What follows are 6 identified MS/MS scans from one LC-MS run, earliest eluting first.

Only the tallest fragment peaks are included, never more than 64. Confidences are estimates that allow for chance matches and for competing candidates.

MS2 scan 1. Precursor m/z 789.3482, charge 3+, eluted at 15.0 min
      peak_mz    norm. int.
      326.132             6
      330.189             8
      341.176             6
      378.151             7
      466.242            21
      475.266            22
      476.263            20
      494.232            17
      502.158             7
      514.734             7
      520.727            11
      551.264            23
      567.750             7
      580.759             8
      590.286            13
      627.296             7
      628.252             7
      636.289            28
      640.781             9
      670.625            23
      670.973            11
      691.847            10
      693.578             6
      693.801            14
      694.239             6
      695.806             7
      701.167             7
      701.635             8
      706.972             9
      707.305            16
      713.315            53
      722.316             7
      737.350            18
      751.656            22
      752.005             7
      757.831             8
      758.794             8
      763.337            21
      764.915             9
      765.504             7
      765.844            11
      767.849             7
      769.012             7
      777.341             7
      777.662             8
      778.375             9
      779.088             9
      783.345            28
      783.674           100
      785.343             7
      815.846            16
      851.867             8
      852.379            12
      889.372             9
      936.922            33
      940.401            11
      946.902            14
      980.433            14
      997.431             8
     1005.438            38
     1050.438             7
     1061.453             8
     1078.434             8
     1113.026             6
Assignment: LDQHGNGNSYGKDQDFDGGSVR, 99%
Theoretical neutral mass: 2365.0319 Da
Ion assignments: {"y5": 475.266, "y6": 590.286, "y7": 737.350, "y8": 852.379, "y9": 980.433, "y14^2": 765.844, "y18^2": 936.922, "y19^2": 1005.438, "y19^3": 670.625, "y21^3": 751.656, "b4": 494.232, "b5": 551.264, "b7": 722.316, "b12^2": 636.289, "b13^2": 693.801, "b14^2": 757.831, "y10-NH3": 1078.434, "y13-H2O^2": 713.315, "b12-H2O^2": 627.296, "a4": 466.242, "precursor-H2O^3": 783.345, "precursor-NH3^3": 783.674}

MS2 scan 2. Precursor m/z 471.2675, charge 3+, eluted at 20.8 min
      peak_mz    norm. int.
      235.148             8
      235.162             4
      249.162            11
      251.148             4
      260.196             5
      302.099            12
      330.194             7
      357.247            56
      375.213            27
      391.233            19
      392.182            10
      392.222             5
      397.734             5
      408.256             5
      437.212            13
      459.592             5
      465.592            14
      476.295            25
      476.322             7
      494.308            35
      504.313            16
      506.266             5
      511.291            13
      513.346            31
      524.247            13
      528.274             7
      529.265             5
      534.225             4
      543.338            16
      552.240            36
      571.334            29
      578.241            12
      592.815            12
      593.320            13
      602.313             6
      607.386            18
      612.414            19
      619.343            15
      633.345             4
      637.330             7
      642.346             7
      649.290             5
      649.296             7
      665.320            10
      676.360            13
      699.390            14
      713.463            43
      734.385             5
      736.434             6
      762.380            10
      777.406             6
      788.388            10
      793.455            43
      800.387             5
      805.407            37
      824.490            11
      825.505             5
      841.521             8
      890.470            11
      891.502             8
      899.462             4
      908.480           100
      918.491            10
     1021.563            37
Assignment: KVYIDGEIHPIK, 99%
Theoretical neutral mass: 1410.7871 Da
Ion assignments: {"y2": 260.196, "y3": 357.247, "y4": 494.308, "y5": 607.386, "y6": 736.434, "y7": 793.455, "y8": 908.480, "y9": 1021.563, "y9^2": 511.291, "y10^2": 592.815, "y11^2": 642.346, "b3": 391.233, "b4": 504.313, "b5": 619.343, "b6": 676.360, "b7": 805.407, "b8": 918.491, "b9^2": 528.274, "b11^2": 633.345, "y4-H2O": 476.295, "y8-H2O": 890.470, "b5-NH3": 602.313, "b7-NH3": 788.388, "a4": 476.322, "a7": 777.406, "precursor-NH3^3": 465.592, "int(IH)": 251.148, "int(DGE)": 302.099, "int(YID)": 392.182, "int(GEIH)": 437.212, "y10^2 M+1": 593.320}
Probably co-isolated: ARFPVQTVIRPK [z=3] - b3 375.213, y4 513.346, b5 571.334, y5 612.414, b6 699.390, y6 713.463, y7 841.521

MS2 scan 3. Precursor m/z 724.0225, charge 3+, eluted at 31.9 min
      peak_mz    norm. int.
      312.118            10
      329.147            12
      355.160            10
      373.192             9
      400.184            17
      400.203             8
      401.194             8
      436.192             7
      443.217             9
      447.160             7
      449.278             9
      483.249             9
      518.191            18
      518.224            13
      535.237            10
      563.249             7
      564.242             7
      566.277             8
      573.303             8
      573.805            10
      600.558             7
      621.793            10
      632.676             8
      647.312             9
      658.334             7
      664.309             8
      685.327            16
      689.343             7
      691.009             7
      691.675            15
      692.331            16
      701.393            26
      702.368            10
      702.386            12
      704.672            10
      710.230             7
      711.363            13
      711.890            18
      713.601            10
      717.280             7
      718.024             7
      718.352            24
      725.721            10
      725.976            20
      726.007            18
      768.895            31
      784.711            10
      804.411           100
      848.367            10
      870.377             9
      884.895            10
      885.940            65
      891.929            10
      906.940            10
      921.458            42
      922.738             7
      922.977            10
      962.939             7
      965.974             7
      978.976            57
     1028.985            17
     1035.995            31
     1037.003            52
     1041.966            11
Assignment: VNDAYADYLAMNKPSQLTR, 90%
Theoretical neutral mass: 2169.0525 Da
Ion assignments: {"y6": 701.393, "y10^2": 573.303, "y13^2": 768.895, "y14^2": 804.411, "y15^2": 885.940, "y16^2": 921.458, "y17^2": 978.976, "y18^2": 1035.995, "b3": 329.147, "b4": 400.184, "b5": 563.249, "y12-H2O^2": 702.368, "b3-NH3": 312.118, "precursor-H2O^3": 718.024, "precursor-NH3^3": 718.352, "y10^2 M+1": 573.805}

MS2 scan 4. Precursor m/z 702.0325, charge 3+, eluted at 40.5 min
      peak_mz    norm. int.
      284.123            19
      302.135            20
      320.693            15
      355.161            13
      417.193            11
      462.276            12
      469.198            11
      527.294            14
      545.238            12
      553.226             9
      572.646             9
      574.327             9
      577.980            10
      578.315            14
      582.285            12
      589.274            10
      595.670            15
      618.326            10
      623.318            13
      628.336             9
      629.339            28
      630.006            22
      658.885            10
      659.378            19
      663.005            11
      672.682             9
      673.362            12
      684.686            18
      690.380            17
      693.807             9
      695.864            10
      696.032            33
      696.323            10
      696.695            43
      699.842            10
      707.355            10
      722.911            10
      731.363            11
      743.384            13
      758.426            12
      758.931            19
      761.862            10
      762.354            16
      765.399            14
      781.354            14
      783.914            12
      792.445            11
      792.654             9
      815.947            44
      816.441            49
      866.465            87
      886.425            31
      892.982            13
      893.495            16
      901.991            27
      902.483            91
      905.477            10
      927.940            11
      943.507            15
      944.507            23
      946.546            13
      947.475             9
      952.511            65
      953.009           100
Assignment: AETATDAQGLLSQKLDAMLK, 99%
Theoretical neutral mass: 2103.0882 Da
Ion assignments: {"y4": 462.276, "y6": 690.380, "y8": 946.546, "y12^2": 658.885, "y13^2": 722.911, "y14^2": 758.426, "y15^2": 815.947, "y16^2": 866.465, "y17^2": 901.991, "y18^2": 952.511, "b3": 302.135, "y6-NH3": 673.362, "y17-H2O^2": 892.982, "y18-H2O^2": 943.507, "b3-H2O": 284.123, "b4-H2O": 355.161, "precursor-H2O^3": 696.032, "y14^2 M+1": 758.931, "y15^2 M+1": 816.441, "y18^2 M+1": 953.009}

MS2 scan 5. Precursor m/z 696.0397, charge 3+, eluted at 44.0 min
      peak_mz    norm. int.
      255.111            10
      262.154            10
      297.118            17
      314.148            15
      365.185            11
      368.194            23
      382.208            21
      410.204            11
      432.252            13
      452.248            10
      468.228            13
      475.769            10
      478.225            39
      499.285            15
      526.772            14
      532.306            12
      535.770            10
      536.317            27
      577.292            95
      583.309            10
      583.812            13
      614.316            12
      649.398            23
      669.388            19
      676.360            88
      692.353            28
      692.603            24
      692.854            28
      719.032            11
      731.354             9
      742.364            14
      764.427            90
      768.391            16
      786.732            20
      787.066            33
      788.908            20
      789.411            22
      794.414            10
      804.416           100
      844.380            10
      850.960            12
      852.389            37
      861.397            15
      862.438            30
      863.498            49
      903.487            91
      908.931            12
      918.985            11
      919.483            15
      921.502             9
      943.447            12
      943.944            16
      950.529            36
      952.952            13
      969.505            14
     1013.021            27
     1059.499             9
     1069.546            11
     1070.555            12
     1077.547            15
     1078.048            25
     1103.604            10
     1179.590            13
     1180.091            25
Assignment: NASILGLGEQSIVQVVTDSR, 99%
Theoretical neutral mass: 2085.1066 Da
Ion assignments: {"y2": 262.154, "y4": 478.225, "y5": 577.292, "y6": 676.360, "y7": 804.416, "y8": 903.487, "y8^2": 452.248, "y10": 1103.604, "y15^2": 794.414, "y16^2": 850.960, "b5": 499.285, "b7": 669.388, "b11": 1070.555, "b3-H2O": 255.111, "b4-H2O": 368.194}
Probably co-isolated: QANIGFESTLFHDFNLSVDLFNKK [z=4] - y4 536.317, y5 649.398, y6 764.427, y7 863.498, y8 950.529

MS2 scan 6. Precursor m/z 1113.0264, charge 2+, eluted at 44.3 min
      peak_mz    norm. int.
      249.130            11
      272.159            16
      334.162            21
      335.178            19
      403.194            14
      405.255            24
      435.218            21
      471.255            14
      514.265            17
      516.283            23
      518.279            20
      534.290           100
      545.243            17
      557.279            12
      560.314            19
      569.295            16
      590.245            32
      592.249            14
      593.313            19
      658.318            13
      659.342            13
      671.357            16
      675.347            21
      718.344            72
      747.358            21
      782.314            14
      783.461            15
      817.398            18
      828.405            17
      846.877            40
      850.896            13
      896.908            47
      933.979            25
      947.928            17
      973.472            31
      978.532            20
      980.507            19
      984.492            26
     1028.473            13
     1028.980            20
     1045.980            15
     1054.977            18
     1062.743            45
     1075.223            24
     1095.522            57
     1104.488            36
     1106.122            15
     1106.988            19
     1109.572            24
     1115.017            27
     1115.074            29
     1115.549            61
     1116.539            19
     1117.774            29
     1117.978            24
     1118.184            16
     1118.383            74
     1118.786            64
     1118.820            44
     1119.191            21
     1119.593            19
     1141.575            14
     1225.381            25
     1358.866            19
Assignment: LGYVTPEDFEAWVKPEDMV, 90%
Theoretical neutral mass: 2224.0398 Da
Ion assignments: {"y2": 249.130, "y5": 590.245, "y6": 718.344, "y7": 817.398, "y15^2": 896.908, "b5": 534.290, "b5-H2O": 516.283, "b18-NH3^2": 1045.980}

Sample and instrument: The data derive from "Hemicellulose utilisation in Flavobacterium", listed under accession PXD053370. This sample is of Flavobacterium sp. F52 origin. The sample: strain: DSM2064 (UW101); material: whole cells; medium: minimal A medium with xyloglucan. Digest: trypsin. MS instrument: Orbitrap Fusion.